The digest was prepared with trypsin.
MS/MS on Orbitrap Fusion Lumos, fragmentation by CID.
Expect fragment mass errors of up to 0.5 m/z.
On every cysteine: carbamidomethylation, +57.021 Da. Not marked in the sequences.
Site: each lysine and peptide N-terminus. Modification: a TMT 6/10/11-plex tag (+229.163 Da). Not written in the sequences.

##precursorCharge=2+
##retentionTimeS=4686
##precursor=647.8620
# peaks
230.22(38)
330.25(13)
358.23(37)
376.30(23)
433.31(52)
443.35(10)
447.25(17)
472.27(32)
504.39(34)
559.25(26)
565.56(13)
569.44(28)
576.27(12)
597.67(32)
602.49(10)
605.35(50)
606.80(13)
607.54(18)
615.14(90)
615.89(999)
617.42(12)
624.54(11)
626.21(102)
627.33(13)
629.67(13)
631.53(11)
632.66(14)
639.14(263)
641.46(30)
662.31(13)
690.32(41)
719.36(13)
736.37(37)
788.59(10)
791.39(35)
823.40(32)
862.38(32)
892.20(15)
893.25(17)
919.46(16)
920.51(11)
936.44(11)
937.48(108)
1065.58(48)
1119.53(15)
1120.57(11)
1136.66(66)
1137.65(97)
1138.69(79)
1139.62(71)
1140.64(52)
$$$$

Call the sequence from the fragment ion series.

With m/z 647.8620 and charge 2+, the precursor has a neutral mass of 1293.709 Da.

y series (read from the C-terminus; start 19.018, water plus a proton):
y1 376.30: +357.28 = K(+229.16)
y2 433.31: +57.01 = G
y3 504.39: +71.08 = A
y4 605.35: +100.96 = T
y5 736.37: +131.02 = M
y6 823.40: +87.03 = S
y7 937.48: +114.08 = N
The gap from the last y ion to the whole peptide (MH+) is 357.24, which corresponds to Q with the terminal +229.16

Reading from the N-terminal end, the b series starts at a proton (1.007):
b2 472.27: +471.26 = a gap consistent with E + L/I, or N + Q, after taking off the terminal +229.16
b3 559.25: +86.98 = S
b4 690.32: +131.07 = M
b5 791.39: +101.07 = T
b6 862.38: +70.99 = A
The last b ion falls 414.33 short of MH+ minus water, which corresponds to a gap consistent with G + K(+229.16)

For the matched peptide, QNSMTAGK, the calculated mass is 1293.712 Da.

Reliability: near certain
Ions assigned: 376.30 y1; 433.31 y2; 504.39 y3; 605.35 y4; 736.37 y5; 823.40 y6; 937.48 y7; 472.27 b2; 559.25 b3; 690.32 b4; 791.39 b5; 862.38 b6; 639.14 p-H2O++